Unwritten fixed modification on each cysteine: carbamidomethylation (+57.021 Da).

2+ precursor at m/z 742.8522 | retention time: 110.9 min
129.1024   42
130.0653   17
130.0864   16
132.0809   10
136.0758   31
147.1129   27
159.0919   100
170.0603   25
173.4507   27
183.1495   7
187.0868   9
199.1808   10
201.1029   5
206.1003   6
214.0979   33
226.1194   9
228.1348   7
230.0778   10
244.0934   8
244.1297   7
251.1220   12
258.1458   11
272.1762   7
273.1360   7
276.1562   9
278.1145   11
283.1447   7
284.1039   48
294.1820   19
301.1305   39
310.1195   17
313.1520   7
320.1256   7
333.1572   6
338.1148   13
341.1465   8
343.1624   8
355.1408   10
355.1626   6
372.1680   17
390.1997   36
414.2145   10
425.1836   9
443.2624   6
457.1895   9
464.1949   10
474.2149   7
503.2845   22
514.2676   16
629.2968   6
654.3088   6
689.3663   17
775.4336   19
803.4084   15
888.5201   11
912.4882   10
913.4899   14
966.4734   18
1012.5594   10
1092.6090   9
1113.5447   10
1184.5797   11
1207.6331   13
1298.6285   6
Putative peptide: WNAFYNWLNEK (high)
Modifications: none
Elemental formula: C72H93N17O18
Intensity explained: 57%
Backbone bonds with an ion: 10 of 10
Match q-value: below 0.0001
Source protein: NMT1/THI5-like protein (HMPREF0397_0386, D5RB01)
Protein positions: 305-315
Stretches of unproven order: none
Identified fragments: y(1) = 147.1129 | y(2) = 276.1562 | y(3) = 390.1997 | y(4) = 503.2845 | y(5) = 689.3663 | y(6) = 803.4084 | y(7) = 966.4734 | y(8) = 1113.5447 | y(9) = 1184.5797 | y(10) = 1298.6285 | b(2) = 301.1305 | b(3) = 372.1680 | y(1)-H2O = 129.1024 | y(1)-NH3 = 130.0864 | y(2)-H2O = 258.1458 | b(2)-NH3 = 284.1039 | b(3)-NH3 = 355.1408 | a(2) = 273.1360 | int. LN = 228.1348 | int. NE = 244.0934 | int. YN = 278.1145 | int. NAF = 333.1572 | int. NWL = 414.2145 | int. FYN = 425.1836 | int. YNW = 464.1949 | immonium Y = 136.0758 | immonium W = 159.0919
Likely co-fragmented peptide: MFDGFLSESIIAR, 2+, precursor 743.37. Ions: y(7) = 775.4336 | y(8) = 888.5201 | y(10) = 1092.6090 | y(11) = 1207.6331

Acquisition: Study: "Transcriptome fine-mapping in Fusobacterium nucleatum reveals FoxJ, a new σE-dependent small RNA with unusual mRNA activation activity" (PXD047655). Species of origin: Fusobacterium nucleatum subsp. nucleatum ATCC 23726. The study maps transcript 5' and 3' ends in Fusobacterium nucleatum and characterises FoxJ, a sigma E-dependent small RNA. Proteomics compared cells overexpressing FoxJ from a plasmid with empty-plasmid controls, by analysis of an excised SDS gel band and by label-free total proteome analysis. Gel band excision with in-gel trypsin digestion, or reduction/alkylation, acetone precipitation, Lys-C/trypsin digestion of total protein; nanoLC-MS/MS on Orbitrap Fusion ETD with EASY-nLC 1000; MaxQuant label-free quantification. Experimental condition: strain: ATCC 23726; material: cells; genome: NZ_CP028109.1. Enzyme: trypsin. Spectra from Orbitrap Fusion, fragmentation method HCD.